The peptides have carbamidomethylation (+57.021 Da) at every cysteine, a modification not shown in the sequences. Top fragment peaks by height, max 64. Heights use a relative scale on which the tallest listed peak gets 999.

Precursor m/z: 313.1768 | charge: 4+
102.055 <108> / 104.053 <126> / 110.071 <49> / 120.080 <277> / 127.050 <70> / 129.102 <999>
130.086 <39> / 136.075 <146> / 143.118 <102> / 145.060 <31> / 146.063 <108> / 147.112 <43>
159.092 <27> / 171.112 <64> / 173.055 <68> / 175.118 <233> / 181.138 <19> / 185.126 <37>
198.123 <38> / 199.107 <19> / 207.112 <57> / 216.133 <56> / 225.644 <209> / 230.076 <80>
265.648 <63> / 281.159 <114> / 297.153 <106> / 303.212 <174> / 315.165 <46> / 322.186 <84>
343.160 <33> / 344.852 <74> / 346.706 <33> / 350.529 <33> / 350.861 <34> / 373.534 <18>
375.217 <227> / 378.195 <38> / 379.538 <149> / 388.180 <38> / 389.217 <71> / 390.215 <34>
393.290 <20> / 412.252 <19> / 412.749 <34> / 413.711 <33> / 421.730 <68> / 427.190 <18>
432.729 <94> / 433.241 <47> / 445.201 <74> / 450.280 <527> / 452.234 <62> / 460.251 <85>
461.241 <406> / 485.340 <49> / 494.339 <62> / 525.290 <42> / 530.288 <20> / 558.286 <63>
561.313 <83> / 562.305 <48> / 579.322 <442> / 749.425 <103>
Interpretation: LSKGDGLEFKR (secure)
Modifications: none
Chemical formula: C55H92N16O17
Error: -3.6 ppm
Protein: Serine/threonine-protein kinase Chk1 (CHEK1, O14757)
Position in protein: 443-453
Species: Homo sapiens
Residues whose order the peaks leave open: none
Assignments:
175.118 y1
303.212 y2
450.280 y3
225.644 y3²⁺
579.322 y4
346.706 y5²⁺
749.425 y6
375.217 y6²⁺
432.729 y7²⁺
461.241 y8²⁺
525.290 y9²⁺
350.529 y9³⁺
379.538 y10³⁺
558.286 b6
561.313 y4-H2O
281.159 y4-H2O²⁺
452.234 y8-H2O²⁺
530.288 a6
143.118 internal GL-CO
145.060 internal GD-CO
171.112 internal GL
173.055 internal GD
198.123 internal SK-H2O
216.133 internal SK
230.076 internal GDG
343.160 internal GDGL
388.180 internal SKGD
102.055 immonium E
120.080 immonium F
350.861 y9³⁺ isotope

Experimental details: Species: Homo sapiens. Sample details: extract: whole proteome; method: triplex SILAC (light/medium/heavy), basic reversed-phase fractionation, Q Exactive; silac mix: light lenalidomide 1 uM, medium lenalidomide 10 uM, heavy DMSO; fraction: 21. Proteins were proteolysed with trypsin. Fragmented using HCD.